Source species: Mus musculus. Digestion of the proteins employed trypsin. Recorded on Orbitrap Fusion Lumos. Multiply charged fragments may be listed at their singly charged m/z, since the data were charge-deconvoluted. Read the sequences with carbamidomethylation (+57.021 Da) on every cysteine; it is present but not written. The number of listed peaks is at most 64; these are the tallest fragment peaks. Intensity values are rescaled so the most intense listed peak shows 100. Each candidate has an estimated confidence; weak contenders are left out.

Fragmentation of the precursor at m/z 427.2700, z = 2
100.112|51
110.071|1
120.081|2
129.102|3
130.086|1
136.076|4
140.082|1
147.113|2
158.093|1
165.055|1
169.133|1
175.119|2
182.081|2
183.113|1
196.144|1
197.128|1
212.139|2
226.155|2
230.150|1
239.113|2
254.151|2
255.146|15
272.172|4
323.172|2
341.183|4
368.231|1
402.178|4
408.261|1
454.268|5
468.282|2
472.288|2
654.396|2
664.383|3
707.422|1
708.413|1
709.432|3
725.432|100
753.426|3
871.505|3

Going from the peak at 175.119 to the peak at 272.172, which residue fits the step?
The spacing of 97.053 matches proline (P), whose residue mass is 97.053.

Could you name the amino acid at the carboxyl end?
Arginine (R)

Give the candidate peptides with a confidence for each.
1. KPRSLPR (secure, 98%)

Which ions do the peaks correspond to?
  158.09 y1-NH3
  175.12 y1
  226.16 b2
  255.15 y2-NH3
  272.17 y2
  368.23 y3-NH3
  472.29 y4
  708.41 y6-NH3